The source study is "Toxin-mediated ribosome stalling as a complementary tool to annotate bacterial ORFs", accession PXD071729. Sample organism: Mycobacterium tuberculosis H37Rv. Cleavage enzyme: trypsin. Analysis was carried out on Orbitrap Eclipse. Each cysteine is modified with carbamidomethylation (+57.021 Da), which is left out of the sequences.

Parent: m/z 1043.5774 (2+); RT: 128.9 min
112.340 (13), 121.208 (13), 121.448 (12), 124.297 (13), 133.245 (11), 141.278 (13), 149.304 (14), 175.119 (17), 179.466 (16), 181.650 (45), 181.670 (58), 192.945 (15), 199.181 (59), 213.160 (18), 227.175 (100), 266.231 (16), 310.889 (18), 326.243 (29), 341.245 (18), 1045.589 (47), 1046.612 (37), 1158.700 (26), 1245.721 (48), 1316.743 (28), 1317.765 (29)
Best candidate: ILVVDDDASLAEMLTIVLR
Conf.: 90%
Mods: none
Formula: C92H160N22O30S
Matched intensity: 52%
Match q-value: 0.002
Source protein: DNA-binding response regulator MtrA (mtrA, P9WGM7)
Protein positions: 8-26
Peak labels: [(227.175, "b2"), (199.181, "a2"), (1245.721, "y11"), (1045.589, "y9"), (326.243, "b3"), (1316.743, "y12"), (1158.700, "y10"), (213.160, "int. LV"), (175.119, "y1")]